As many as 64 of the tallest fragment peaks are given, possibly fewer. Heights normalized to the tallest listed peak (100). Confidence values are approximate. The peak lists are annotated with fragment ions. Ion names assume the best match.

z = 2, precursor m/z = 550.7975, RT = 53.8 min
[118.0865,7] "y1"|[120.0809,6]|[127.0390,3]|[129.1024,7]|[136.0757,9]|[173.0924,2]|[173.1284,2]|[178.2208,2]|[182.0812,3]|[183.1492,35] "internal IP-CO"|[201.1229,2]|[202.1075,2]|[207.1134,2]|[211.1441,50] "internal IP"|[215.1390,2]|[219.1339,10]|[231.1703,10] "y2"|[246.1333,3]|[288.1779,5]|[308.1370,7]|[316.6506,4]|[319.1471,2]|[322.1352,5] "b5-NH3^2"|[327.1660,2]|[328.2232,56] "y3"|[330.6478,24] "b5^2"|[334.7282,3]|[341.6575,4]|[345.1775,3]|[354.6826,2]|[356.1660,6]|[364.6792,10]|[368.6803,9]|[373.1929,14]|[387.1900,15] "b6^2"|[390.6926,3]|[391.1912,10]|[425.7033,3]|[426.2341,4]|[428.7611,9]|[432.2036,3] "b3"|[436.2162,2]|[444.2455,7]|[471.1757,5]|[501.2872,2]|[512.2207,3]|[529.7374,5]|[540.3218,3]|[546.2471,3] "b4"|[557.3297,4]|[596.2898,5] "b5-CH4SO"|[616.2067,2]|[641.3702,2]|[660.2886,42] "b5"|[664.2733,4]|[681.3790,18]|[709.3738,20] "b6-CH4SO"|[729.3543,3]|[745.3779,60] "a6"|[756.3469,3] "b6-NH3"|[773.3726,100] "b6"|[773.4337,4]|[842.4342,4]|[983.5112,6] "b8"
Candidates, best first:
#1 RQM(+15.99)NNIPLV | 99%
Formula: C46H81N15O14S | Error: -0.3 ppm | Share of listed intensity explained: 66% | Backbone bonds with an ion: 6 of 8

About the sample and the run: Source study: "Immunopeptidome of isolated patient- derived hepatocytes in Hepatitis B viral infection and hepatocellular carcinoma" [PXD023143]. The sample comes from Homo sapiens. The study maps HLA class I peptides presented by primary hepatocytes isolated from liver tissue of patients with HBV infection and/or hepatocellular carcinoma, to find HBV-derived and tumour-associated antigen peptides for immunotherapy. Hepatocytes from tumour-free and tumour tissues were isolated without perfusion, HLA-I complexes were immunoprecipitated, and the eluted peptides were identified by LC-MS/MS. Sample details: extract: HLA-I bound peptides (immunoprecipitation). Sample preparation did not include digestion with a protease. Precursors were fragmented using HCD; instrument: Orbitrap Fusion Lumos.